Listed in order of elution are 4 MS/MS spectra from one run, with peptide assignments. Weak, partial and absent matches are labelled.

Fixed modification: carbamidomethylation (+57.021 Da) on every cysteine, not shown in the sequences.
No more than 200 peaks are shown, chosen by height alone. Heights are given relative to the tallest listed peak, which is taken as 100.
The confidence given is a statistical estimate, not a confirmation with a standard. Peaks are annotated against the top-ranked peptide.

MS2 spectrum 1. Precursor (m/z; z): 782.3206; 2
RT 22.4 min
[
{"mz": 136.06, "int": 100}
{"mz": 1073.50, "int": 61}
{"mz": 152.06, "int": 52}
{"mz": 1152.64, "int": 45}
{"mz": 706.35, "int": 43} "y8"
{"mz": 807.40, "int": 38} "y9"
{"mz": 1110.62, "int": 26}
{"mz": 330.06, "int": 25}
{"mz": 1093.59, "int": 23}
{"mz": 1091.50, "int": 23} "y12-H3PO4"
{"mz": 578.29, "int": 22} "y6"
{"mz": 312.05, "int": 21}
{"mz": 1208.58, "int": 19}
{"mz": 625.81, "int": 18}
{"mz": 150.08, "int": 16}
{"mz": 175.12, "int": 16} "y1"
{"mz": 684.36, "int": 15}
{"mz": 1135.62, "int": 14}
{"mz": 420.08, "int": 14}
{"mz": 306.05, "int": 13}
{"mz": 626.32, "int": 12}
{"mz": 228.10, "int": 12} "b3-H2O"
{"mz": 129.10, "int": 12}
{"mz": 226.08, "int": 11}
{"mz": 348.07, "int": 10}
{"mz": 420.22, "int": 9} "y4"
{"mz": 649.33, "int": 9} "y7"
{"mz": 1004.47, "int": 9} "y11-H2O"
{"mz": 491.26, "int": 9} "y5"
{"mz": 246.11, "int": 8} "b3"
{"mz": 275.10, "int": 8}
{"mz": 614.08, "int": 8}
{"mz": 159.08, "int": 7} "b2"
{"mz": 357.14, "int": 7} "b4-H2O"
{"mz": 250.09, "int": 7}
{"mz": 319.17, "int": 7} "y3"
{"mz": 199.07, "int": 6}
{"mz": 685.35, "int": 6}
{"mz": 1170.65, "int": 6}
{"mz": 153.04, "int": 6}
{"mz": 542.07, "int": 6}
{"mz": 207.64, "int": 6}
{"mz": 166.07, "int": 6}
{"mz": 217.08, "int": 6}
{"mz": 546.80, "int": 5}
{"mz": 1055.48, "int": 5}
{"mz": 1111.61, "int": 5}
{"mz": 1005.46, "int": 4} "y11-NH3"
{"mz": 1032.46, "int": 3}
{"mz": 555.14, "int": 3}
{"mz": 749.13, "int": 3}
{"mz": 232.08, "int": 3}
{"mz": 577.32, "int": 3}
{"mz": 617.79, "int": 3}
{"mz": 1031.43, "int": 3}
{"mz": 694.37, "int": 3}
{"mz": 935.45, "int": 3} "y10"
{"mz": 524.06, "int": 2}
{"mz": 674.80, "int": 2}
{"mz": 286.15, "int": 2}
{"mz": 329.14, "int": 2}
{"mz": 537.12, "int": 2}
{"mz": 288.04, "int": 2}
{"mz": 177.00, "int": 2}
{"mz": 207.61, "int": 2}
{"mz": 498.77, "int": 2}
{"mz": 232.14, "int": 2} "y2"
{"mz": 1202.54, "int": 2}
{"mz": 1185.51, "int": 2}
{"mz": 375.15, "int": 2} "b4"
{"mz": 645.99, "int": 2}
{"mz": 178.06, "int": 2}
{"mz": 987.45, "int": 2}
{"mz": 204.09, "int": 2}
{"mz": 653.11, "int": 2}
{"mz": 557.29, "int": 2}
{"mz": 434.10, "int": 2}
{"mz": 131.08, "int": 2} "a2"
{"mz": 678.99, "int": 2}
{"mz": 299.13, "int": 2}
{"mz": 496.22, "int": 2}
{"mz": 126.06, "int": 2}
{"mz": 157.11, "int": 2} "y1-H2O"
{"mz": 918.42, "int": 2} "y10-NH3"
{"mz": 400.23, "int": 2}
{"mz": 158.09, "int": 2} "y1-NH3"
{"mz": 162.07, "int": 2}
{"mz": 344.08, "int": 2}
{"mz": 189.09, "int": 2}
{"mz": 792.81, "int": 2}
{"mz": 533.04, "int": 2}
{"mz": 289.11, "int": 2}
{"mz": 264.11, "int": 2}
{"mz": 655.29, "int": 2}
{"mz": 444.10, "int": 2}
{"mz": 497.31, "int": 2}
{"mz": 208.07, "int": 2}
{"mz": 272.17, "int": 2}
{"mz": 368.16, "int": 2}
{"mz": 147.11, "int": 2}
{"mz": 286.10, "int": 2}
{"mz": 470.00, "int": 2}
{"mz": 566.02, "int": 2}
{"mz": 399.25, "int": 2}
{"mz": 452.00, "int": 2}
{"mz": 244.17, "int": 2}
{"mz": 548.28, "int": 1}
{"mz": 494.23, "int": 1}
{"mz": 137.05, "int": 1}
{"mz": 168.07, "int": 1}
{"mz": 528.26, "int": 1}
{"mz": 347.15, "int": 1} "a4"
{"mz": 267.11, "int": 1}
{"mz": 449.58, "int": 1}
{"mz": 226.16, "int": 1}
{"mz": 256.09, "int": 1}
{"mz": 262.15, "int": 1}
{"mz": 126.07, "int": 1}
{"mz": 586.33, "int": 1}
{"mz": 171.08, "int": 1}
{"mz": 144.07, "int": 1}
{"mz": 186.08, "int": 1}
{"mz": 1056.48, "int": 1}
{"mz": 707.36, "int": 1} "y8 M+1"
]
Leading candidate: TGSES(ph)SQTGASATSGR [0.80]; alternatively TGSESS(ph)QTGASATSGR [0.20]
Same sequence; the site is what is uncertain.
Protein match: Eukaryotic translation initiation factor 4B (Eif4b, Q8BGD9)
Species: Mus musculus
Observed mass: 1562.627 Da

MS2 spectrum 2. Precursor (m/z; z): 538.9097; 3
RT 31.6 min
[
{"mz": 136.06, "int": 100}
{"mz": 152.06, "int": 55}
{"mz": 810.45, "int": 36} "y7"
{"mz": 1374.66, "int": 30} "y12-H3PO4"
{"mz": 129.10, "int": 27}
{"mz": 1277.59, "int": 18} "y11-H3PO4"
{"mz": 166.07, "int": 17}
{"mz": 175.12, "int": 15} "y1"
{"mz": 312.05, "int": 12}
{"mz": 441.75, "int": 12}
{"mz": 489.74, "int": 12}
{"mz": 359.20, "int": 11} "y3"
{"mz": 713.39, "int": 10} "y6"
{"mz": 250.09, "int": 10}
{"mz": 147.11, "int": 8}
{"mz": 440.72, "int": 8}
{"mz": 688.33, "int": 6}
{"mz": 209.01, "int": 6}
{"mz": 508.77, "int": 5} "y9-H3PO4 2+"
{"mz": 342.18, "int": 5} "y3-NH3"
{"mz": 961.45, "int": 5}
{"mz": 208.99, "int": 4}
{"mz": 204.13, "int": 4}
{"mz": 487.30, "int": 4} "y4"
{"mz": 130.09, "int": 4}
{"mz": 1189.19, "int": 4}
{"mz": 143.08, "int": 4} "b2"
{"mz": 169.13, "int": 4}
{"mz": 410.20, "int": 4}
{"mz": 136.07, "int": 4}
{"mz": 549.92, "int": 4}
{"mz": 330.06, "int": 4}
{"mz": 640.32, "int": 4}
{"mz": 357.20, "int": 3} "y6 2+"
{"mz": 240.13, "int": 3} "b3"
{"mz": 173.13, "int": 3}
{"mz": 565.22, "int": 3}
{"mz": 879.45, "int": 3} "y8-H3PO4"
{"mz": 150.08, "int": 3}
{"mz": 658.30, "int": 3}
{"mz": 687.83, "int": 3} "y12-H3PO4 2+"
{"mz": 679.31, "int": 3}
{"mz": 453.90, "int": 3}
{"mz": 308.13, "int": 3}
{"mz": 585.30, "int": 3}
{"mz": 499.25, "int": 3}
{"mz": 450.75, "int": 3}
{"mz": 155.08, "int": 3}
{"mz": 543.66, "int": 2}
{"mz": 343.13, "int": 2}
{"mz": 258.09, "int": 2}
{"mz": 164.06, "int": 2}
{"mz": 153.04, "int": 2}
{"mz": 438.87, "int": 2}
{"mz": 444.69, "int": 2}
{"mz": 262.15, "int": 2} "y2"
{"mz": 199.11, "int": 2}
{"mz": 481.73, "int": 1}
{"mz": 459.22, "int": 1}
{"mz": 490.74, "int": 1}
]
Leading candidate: AAPCTHS(ph)PPEKPSR [0.98]
PTMs: phosphorylation on S7
Mass error: +3.2 ppm
Intensity explained: 29%
Bonds covered: 8 of 13
Protein match: Selenocysteine insertion sequence-binding protein 2-like (Secisbp2l, Q6A098)
Species: Mus musculus
Observed mass: 1613.707 Da

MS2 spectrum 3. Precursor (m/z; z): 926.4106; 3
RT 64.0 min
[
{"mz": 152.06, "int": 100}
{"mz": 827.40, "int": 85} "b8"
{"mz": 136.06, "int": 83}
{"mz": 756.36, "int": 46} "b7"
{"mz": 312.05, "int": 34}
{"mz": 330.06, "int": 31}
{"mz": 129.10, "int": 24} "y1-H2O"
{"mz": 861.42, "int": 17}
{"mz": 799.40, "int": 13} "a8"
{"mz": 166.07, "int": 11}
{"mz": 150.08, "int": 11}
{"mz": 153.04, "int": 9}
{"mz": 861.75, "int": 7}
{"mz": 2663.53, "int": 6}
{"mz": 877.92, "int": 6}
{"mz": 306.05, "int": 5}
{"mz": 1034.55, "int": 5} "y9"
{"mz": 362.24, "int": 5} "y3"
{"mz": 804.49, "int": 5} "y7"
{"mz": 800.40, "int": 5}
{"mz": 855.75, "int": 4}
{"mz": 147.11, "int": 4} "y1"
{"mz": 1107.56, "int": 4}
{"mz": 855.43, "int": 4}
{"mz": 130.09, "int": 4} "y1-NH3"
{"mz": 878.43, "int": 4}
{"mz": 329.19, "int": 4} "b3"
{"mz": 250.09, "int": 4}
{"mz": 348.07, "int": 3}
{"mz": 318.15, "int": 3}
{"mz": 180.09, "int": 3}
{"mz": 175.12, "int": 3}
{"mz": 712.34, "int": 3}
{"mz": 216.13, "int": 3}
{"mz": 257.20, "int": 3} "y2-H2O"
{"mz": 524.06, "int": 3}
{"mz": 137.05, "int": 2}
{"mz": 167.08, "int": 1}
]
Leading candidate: TARPNSEAPLS(ph)GS(ph)EDADDSNKLSKK [0.90]
PTMs: phosphorylation on S11 and phosphorylation on S13
Mass error: +5.3 ppm
Intensity explained: 35%
Bonds covered: 7 of 24
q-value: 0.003
Protein match: Eukaryotic translation initiation factor 5B (Eif5b, Q05D44)
Species: Mus musculus
Observed mass: 2776.210 Da

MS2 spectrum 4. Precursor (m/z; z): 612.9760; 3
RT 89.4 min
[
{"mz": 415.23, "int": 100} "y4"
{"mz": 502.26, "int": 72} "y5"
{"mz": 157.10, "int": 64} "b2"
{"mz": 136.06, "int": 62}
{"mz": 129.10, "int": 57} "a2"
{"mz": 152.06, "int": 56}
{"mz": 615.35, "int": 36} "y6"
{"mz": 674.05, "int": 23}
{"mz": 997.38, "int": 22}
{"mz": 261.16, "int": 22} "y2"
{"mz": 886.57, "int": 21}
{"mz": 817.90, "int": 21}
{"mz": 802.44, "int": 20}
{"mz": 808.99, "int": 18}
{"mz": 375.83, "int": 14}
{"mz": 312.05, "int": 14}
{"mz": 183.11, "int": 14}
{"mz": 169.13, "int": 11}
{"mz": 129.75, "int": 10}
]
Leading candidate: VGASTKLDSS(ph)PVLSPGNK [0.50]; alternatively VGASTKLDS(ph)SPVLSPGNK [0.15]; alternatively VGAS(ph)TKLDSSPVLSPGNK [0.10]; alternatively VGAST(ph)KLDSSPVLSPGNK [0.10]
Same sequence; the site is what is uncertain.
Protein match: Misshapen-like kinase 1 (Mink1, Q9JM52)
Species: Mus musculus
Observed mass: 1835.906 Da

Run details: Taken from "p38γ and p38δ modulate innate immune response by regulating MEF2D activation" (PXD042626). The sample derives from Mus musculus. The peptides come from proteins digested with trypsin. Which instrument? Q Exactive HF.